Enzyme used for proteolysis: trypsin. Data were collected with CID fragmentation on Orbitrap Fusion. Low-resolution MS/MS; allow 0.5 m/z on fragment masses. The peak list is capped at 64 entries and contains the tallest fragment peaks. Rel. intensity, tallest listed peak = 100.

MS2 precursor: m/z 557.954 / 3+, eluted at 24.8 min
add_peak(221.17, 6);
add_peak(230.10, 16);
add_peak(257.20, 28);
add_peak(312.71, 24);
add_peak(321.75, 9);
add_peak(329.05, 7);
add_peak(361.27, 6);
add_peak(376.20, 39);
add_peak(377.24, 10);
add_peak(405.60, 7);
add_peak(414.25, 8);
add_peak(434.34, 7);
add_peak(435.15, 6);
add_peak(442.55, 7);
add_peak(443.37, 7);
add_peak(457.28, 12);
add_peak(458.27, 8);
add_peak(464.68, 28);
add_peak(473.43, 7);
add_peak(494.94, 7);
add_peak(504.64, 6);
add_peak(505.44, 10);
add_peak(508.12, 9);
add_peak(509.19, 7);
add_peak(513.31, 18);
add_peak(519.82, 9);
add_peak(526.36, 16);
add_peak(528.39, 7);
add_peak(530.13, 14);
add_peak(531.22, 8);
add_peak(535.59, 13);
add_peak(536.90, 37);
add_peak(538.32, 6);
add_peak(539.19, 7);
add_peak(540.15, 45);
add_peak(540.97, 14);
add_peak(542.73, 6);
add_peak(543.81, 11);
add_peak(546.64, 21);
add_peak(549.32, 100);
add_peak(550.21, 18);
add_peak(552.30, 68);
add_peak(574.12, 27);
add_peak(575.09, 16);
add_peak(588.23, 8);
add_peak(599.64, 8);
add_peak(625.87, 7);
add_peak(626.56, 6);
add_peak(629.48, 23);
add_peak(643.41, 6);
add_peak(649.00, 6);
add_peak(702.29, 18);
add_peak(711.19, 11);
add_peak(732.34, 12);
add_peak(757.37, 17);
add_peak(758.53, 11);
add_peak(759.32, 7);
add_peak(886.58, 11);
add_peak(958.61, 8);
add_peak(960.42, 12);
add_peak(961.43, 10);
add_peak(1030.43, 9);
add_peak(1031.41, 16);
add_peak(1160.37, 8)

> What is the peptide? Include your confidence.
{"RVTGC(+57.02)PPFDEHK(+229.16)": "confident"}

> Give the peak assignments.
{"376.20": "y1", "513.31": "y2", "257.20": "y2++", "321.75": "y3++", "757.37": "y4", "549.32": "y7++", "414.25": "b4", "574.12": "b5", "1030.43": "b9", "649.00": "b11++", "552.30": "precursor-H2O+++", "377.24": "y1 isotope"}

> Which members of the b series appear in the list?
b4, b5, b9 and b11.

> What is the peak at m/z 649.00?
You are looking at b11++ at m/z 649.00, which corresponds to the first 11 residues (RVTGCPPFDEH), charge 2+.

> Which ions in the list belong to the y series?
y1, y2, y3, y4 and y7.